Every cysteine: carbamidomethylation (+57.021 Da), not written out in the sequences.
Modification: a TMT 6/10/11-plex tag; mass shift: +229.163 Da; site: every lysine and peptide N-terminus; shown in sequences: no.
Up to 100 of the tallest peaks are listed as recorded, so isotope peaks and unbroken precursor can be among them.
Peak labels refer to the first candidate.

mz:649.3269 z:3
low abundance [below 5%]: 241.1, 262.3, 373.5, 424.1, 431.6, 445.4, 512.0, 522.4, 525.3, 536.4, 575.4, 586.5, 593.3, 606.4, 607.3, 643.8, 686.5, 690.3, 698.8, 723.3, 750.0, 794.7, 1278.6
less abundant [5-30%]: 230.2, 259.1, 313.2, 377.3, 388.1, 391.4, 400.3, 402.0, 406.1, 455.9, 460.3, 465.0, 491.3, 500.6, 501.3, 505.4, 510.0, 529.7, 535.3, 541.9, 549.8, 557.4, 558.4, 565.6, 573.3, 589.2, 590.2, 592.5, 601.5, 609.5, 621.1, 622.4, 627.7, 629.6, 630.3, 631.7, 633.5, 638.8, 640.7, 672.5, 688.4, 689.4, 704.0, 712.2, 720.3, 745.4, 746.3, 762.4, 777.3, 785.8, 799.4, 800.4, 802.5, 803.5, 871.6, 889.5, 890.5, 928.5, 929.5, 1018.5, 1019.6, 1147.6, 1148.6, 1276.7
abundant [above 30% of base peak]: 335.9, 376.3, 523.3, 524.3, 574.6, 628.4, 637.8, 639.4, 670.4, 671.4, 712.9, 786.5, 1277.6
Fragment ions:
376.3	y1 +K
523.3	y2 +M[+15.9949]
670.4	y3 +F
335.9	y3++
799.4	y4 +E
400.3	y4++
928.5	y5 +E
465.0	y5++
601.5	y8++ +GSE
557.4	b3 +IDV
688.4	b4 +M
745.4	b5 +G
402.0	b6++ +G
889.5	b7 +S
445.4	b7++
1018.5	b8 +E
510.0	b8++
1147.6	b9 +E
574.6	b9++
1276.7	b10 +E
712.2	b11++ +F
785.8	b12++ +M[+15.9949]
505.4	y2-H2O
802.5	b6 or y12++
377.3	y1 isotope
524.3	y2 isotope
558.4	b3 isotope
671.4	y3 isotope
Proposed sequence: IDVMGGSEEEFM[+15.9949]K (firm, 99%)
Intensity explained: 44%
Protein's organism: Homo sapiens
Measured neutral mass: 1944.959 Da
Order not fixed by the main ion series: I1-V3

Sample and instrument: Sample: Homo sapiens. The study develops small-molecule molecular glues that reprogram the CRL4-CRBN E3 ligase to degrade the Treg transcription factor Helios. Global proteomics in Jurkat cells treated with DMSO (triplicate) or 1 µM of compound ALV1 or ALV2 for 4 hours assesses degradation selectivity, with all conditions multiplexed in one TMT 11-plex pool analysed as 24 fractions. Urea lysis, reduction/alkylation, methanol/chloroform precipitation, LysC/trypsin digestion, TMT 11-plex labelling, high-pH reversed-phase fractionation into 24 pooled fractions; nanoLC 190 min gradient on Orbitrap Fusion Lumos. Experimental condition: run type: fraction series; strain: Jurkat; material: cells; health: T-cell acute lymphoblastic leukemia cell line; time: 4 hours; tmt channels: vehicle (DMSO) x3, ALV1 1 µM, ALV2 1 µM; fraction: 7. For digestion, trypsin was used. Instrument used: Orbitrap Fusion Lumos. Fragmentation used: CID. MS2 resolution: low (0.5 m/z tolerance).